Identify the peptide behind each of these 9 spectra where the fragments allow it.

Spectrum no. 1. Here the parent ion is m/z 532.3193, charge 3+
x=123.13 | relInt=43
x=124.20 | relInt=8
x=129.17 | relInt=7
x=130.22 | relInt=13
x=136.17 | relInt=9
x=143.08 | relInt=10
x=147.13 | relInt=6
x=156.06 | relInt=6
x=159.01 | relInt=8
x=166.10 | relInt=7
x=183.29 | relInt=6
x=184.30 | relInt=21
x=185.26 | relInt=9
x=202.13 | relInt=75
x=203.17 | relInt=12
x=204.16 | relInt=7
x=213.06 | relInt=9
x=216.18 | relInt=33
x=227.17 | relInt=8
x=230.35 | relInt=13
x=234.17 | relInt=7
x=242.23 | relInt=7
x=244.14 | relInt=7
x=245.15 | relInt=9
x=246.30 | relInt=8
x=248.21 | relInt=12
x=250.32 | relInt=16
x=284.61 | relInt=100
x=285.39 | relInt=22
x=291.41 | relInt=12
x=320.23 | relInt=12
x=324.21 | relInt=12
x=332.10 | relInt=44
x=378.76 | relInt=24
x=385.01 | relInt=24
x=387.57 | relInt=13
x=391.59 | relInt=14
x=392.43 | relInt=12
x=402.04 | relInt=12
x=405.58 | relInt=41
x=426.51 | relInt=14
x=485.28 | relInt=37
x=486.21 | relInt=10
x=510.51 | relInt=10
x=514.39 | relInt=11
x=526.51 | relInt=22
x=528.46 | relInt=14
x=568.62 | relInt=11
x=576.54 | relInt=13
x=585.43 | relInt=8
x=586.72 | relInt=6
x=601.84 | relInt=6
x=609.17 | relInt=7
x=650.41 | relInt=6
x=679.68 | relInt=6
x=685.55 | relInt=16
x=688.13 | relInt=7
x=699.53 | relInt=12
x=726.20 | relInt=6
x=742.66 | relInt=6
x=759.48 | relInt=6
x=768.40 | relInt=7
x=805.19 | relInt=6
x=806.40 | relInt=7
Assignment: no peptide assigned

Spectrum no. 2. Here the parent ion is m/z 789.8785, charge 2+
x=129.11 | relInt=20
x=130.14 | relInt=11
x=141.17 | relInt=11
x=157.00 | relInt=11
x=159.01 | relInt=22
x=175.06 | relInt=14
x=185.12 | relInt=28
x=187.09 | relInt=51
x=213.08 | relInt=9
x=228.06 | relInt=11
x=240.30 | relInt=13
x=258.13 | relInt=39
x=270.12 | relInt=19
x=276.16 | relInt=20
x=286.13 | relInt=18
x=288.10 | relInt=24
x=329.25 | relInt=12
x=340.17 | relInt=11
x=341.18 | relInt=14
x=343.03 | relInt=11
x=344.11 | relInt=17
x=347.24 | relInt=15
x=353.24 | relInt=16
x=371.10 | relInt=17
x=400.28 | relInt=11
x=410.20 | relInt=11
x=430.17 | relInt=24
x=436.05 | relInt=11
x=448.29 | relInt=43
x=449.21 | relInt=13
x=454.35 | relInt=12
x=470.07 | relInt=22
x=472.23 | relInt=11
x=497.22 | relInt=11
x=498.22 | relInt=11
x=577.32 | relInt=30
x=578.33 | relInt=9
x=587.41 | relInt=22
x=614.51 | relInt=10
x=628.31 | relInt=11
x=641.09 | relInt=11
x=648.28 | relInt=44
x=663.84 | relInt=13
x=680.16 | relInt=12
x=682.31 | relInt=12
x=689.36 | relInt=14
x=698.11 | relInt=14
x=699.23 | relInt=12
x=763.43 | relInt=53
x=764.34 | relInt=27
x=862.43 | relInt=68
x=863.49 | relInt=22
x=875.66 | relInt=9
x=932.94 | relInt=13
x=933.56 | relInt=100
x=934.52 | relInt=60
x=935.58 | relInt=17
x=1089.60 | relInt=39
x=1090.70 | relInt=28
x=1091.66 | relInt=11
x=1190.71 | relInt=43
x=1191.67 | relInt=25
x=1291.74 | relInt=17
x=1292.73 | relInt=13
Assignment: GETTTK(fo)AVDAETAEK (prob. 0.90)
Mods: formylation on K6
Precursor error: +0.2 ppm
Share of listed intensity explained: 62%
Cleavages seen: 12 of 14
Order not fixed by the main ion series: G1-E2, E14-K15
Interpreted peaks: 129.11 y(1)-H2O, 187.09 b(2), 270.12 b(3)-H2O, 276.16 y(2), 288.10 b(3), 329.25 y(3)-H2O, 347.24 y(3), 371.10 b(4)-H2O, 448.29 y(4), 449.21 y(4) isotope, 472.23 b(5)-H2O, 577.32 y(5), 578.33 y(5) isotope, 628.31 b(6)-H2O, 648.28 y(6), 689.36 a(7), 763.43 y(7), 764.34 y(7) isotope, 862.43 y(8), 863.49 y(8) isotope, 933.56 y(9), 934.52 y(9) isotope, 1089.60 y(10), 1090.70 y(10) isotope, 1190.71 y(11), 1191.67 y(11) isotope, 1291.74 y(12), 1292.73 y(12) isotope

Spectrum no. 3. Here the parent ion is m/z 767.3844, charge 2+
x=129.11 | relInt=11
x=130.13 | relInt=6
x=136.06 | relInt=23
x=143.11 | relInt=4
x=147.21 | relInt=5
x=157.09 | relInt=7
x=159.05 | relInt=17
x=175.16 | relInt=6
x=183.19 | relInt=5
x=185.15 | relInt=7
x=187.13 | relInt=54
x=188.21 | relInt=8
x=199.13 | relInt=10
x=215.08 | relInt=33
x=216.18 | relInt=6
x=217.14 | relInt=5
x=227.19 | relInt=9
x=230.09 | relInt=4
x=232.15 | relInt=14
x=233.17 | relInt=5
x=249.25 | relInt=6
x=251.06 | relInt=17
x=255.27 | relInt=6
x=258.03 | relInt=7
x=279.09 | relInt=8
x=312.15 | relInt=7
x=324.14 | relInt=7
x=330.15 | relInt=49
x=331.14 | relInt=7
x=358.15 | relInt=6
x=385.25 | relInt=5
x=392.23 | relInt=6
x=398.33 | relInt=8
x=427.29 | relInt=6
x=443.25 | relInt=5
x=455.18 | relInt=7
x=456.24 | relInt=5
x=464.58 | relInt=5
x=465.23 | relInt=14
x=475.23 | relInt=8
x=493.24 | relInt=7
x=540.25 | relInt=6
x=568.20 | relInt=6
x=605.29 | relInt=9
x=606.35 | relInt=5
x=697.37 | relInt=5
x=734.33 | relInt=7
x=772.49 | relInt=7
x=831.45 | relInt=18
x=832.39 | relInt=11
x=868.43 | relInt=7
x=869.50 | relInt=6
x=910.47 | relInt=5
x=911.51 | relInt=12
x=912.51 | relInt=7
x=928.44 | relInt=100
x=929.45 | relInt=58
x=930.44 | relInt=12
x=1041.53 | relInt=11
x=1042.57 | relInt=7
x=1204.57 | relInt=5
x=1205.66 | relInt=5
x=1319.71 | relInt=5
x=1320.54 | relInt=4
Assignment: TLDYLPPEMIEGR (prob. 0.99)
Mods: none
Precursor error: -0.2 ppm
Share of listed intensity explained: 56%
Cleavages seen: 9 of 12
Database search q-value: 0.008
Order not fixed by the main ion series: T1-L2, M9-E11
Interpreted peaks: 136.06 imm(Y), 157.09 y(1)-H2O, 175.16 y(1), 187.13 a(2), 215.08 b(2), 232.15 y(2), 312.15 b(3)-H2O, 330.15 b(3), 465.23 a(4), 475.23 b(4)-H2O, 493.24 b(4), 605.29 y(5), 734.33 y(6), 772.49 a(7), 831.45 y(7), 832.39 y(7) isotope, 910.47 y(8)-H2O, 911.51 b(8)-H2O or y(8)-NH3, 928.44 y(8), 1041.53 y(9), 1204.57 y(10), 1205.66 y(10) isotope, 1319.71 y(11), 1320.54 y(11) isotope

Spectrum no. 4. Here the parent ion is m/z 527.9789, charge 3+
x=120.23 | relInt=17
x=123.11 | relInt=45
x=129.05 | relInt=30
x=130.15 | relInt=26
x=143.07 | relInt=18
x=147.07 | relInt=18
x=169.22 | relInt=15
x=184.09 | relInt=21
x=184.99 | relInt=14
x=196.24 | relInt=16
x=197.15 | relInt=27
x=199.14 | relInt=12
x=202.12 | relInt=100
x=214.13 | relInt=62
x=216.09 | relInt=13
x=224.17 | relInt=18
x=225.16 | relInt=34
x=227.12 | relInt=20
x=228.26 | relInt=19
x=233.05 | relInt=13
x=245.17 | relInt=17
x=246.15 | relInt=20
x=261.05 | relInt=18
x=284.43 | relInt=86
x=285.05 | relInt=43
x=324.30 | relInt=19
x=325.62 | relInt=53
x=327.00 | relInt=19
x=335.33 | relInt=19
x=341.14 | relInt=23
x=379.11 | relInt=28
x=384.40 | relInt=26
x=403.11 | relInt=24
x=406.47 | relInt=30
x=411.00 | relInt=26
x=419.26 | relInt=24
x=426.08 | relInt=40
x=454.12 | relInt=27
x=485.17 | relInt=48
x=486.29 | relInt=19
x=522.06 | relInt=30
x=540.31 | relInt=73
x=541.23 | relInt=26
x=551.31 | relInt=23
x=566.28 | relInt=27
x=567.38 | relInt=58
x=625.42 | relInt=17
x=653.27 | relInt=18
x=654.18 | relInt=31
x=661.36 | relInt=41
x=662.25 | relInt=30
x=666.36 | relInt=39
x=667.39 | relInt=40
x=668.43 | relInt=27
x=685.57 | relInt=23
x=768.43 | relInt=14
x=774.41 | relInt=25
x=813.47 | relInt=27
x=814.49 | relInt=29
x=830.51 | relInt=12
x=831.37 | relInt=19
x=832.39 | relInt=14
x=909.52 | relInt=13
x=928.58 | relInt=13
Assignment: AAIAGGLVDAEALVALK (prob. 0.25) / GRGLVAGGSRALGPSVK (prob. 0.10)
The fragments do not clearly separate these candidates.
Interpreted peaks (first sequence): 143.07 b(2), 147.07 y(1), 327.00 b(4) or b(8)++, 485.17 b(11)++, 522.06 parent-H2O+++, 768.43 b(9), 814.49 y(8)

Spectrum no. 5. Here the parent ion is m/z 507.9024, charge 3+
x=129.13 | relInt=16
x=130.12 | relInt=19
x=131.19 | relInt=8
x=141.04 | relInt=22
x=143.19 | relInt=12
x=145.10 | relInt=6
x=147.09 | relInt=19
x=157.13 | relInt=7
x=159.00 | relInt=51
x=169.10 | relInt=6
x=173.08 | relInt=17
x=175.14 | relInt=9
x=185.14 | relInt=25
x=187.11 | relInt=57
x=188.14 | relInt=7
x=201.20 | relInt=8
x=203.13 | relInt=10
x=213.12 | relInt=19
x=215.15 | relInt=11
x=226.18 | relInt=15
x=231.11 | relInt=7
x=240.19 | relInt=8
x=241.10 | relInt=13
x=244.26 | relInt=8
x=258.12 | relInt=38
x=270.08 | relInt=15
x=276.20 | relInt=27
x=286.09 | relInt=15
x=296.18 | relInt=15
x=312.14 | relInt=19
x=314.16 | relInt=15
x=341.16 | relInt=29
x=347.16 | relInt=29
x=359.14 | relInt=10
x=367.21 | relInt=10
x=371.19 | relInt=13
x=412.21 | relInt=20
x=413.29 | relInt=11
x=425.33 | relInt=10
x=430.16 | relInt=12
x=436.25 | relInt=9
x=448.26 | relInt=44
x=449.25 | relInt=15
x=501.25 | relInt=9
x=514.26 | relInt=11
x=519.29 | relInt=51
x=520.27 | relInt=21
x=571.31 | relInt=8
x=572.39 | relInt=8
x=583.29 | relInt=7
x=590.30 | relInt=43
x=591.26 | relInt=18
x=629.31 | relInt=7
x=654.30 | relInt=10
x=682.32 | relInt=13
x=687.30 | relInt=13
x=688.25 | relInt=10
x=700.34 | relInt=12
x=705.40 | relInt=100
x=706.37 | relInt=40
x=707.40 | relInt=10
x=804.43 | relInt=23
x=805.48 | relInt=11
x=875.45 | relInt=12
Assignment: GETTT(fo)EAVDAATAEK (prob. 0.70) / GETT(fo)TEAVDAATAEK (prob. 0.15)
The peaks do not settle the modification site.
Interpreted peaks (first sequence): 129.13 y(1)-H2O, 130.12 y(1)-NH3, 147.09 y(1), 159.00 a(2), 169.10 b(2)-H2O, 187.11 b(2), 258.12 y(2)-H2O, 270.08 b(3)-H2O, 276.20 y(2), 347.16 y(3), 371.19 b(4)-H2O, 448.26 y(4), 449.25 y(4) isotope, 501.25 y(5)-H2O, 519.29 y(5), 520.27 y(5) isotope, 572.39 y(6)-H2O, 590.30 y(6), 591.26 y(6) isotope, 629.31 b(6)-H2O, 705.40 y(7), 706.37 y(7) isotope, 804.43 y(8), 805.48 y(8) isotope, 875.45 y(9)

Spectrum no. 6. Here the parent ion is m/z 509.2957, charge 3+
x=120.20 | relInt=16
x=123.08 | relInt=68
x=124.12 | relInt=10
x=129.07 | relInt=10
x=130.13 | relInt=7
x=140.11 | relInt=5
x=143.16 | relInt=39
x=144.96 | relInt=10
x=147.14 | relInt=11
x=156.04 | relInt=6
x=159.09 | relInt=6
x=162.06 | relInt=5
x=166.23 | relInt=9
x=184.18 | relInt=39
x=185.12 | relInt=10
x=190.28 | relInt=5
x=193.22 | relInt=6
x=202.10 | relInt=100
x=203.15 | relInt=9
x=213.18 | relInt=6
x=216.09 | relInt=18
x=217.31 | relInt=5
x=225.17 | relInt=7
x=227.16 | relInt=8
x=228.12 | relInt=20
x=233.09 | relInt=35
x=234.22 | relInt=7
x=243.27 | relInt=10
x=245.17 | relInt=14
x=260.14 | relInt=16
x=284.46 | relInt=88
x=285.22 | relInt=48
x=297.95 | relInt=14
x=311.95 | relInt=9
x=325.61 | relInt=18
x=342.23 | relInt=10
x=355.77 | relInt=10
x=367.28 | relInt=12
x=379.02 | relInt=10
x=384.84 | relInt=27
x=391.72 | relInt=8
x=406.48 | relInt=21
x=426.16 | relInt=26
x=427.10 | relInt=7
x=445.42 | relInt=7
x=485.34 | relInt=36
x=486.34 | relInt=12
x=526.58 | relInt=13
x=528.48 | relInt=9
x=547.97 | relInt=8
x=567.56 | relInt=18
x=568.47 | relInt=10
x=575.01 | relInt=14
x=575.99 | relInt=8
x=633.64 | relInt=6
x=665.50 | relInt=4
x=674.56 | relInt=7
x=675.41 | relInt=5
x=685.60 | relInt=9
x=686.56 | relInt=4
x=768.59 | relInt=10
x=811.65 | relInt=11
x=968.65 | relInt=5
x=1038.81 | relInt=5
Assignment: not identified

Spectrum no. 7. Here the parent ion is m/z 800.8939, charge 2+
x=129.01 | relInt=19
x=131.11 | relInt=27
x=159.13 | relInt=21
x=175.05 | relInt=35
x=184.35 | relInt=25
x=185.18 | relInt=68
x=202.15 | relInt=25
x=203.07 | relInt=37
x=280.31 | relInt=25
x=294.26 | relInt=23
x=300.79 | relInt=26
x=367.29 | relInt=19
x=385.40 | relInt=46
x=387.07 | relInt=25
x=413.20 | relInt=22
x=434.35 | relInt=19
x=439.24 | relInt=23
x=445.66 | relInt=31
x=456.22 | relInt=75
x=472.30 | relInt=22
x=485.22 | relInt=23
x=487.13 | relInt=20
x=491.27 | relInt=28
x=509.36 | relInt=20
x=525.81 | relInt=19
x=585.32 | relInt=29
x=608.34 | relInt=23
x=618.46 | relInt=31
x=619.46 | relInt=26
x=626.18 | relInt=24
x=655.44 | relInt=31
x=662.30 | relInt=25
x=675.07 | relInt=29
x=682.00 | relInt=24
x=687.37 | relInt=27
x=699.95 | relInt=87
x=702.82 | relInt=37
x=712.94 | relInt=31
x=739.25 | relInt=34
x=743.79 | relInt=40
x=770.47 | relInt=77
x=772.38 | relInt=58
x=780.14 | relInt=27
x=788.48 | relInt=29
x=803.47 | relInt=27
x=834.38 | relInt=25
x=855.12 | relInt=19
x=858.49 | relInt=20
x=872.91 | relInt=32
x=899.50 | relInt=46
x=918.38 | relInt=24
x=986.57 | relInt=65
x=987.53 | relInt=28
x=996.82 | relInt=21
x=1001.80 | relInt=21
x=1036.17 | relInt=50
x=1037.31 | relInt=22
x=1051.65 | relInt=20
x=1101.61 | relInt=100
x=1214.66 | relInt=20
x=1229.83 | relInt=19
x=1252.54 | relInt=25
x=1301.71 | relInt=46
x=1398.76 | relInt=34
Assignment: TTPSLDSEGQEPALR (prob. 0.99)
Mods: none
Precursor error: -0.5 ppm
Share of listed intensity explained: 41%
Cleavages seen: 9 of 14
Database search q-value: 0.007
Order not fixed by the main ion series: G9-Q10, P12-R15
Interpreted peaks: 175.05 y(1) or a(2), 185.18 b(2)-H2O, 203.07 b(2), 387.07 b(4), 439.24 y(4)-NH3, 456.22 y(4), 472.30 a(5), 585.32 y(5), 699.95 y(13)++, 770.47 y(7), 803.47 a(8), 899.50 y(8), 986.57 y(9), 987.53 y(9) isotope, 1101.61 y(10), 1214.66 y(11), 1301.71 y(12), 1398.76 y(13)

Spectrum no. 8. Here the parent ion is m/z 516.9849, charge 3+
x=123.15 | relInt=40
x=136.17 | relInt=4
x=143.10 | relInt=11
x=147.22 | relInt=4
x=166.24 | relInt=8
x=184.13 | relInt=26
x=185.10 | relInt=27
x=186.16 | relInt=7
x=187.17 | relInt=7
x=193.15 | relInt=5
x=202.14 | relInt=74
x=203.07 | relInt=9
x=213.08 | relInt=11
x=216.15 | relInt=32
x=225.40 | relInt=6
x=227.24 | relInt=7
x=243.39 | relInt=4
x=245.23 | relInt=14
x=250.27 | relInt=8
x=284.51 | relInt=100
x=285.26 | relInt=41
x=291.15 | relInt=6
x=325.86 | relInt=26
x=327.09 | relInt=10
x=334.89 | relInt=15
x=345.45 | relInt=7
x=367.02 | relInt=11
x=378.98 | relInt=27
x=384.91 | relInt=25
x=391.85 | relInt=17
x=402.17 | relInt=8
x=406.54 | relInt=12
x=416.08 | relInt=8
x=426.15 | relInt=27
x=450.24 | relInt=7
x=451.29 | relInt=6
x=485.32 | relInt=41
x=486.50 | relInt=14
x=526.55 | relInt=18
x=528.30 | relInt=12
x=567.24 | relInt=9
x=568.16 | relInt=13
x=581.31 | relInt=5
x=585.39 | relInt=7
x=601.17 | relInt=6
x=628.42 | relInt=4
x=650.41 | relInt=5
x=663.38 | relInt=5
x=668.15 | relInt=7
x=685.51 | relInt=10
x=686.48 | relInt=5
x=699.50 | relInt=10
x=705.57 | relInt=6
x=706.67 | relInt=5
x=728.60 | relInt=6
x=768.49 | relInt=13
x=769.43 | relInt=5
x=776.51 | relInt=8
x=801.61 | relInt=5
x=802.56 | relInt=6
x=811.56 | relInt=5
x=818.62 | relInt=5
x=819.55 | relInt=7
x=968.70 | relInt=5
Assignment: no peptide assigned

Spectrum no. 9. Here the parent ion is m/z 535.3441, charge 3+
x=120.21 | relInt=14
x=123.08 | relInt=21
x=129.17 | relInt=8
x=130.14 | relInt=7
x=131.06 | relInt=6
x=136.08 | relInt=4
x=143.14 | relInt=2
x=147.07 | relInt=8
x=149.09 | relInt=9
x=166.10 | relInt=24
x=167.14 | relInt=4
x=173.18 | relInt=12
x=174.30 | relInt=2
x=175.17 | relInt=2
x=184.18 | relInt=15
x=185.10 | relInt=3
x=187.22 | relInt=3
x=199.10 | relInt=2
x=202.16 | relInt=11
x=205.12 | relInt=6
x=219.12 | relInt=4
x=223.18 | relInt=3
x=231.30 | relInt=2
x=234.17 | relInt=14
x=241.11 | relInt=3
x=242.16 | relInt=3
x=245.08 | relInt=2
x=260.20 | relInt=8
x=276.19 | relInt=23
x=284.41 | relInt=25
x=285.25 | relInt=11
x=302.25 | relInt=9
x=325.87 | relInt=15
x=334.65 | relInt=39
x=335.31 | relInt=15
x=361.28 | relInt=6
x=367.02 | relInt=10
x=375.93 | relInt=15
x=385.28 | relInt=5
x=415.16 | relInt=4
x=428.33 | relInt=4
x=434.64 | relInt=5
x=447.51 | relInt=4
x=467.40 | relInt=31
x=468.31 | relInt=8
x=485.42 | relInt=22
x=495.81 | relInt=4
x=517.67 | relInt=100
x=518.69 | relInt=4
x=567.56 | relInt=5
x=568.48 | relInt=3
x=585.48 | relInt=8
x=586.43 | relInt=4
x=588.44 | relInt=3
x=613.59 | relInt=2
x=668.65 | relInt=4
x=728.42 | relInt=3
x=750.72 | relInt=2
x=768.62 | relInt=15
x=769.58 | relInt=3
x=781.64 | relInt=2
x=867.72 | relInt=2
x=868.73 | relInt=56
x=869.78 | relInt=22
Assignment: unknown

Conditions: The sample originates from Homo sapiens. Enzyme: trypsin. For these measurements the instrument was Orbitrap Fusion. Low-resolution MS/MS; allow 0.5 m/z on fragment masses.